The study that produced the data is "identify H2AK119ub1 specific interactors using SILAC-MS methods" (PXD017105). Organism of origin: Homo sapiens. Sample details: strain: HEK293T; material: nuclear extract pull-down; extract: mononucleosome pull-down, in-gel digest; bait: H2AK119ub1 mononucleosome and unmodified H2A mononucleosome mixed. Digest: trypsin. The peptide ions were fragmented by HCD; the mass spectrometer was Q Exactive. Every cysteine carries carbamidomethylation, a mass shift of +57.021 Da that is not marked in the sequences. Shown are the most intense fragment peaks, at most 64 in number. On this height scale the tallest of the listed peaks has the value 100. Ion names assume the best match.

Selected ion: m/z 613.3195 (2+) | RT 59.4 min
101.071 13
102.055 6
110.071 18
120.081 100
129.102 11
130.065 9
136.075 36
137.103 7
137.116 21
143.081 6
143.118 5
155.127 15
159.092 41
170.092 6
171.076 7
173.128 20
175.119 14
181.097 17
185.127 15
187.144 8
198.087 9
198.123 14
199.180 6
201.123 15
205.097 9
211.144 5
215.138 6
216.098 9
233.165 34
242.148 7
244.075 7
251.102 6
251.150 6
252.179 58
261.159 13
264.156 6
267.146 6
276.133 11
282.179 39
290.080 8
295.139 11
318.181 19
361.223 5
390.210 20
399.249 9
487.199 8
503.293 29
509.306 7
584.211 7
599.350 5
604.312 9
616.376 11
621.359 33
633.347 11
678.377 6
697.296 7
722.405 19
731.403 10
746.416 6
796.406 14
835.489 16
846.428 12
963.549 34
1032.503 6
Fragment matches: y1 +K(+8.01) = 155.127 | y2 +P = 252.179 | y3 +F = 399.249 | y5 +SF = 633.347 | y6 +Y = 796.406 | b2 +QS = 216.098 | y1-H2O = 137.116 | b2-H2O = 198.087 | a1 = 101.071 | precursor-H2O^2+ = 604.312 | imm(F) = 120.081 | imm(Y) = 136.075
Putative IDs:
#1 QSTLYSFFPK(+8.01) [99%]
Modifications: a heavy SILAC label on K10 | Formula: C53[13C]6H84N10[15N]2O16 | Share of listed intensity explained: 32% | Protein's organism: Homo sapiens | Observed mass: 1224.624 Da | Stretches of unproven order: Q1-S2, T3-L4, S6-F7